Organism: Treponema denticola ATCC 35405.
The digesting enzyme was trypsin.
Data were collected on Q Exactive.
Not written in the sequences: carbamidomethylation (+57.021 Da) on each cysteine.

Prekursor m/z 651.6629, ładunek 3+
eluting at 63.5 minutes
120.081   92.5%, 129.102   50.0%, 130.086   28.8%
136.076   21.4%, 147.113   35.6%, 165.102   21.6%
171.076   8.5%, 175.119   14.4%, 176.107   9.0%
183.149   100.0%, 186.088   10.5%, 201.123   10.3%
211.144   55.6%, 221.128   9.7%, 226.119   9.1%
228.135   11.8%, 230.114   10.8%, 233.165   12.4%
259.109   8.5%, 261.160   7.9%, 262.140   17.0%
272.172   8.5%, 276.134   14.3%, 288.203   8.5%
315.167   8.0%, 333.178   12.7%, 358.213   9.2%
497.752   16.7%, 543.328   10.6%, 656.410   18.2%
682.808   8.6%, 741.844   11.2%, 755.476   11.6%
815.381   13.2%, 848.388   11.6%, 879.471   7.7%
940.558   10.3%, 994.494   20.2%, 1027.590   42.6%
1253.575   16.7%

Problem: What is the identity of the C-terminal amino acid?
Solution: The residue is lysine (K).

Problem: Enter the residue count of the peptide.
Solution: 17 residues long.

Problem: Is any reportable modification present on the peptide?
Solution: No.

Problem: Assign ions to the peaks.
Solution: 147.113: y1 +K | 262.140: y2 +D | 333.178: y3 +A | 879.471: y7 | 994.494: y8 +D | 497.752: y8^2+ | 1253.575: y11 +SGD | 741.844: y13^2+ +TQ | 815.381: y14^2+ +F | 211.144: b2 +IP | 129.102: y1-H2O | 130.086: y1-NH3 | 315.167: y3-H2O | 682.808: y12-NH3^2+ | 183.149: a2 | 186.088: internal NA | 228.135: internal LN | 230.114: internal TQ | 233.165: internal IF-CO | 261.160: internal IF | 358.213: internal PIF | 120.081: immonium F | 136.076: immonium Y

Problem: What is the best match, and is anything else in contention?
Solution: IPIFTQSGDDRYLNADK
Assignment confidence: 99%
Competing matches: nothing close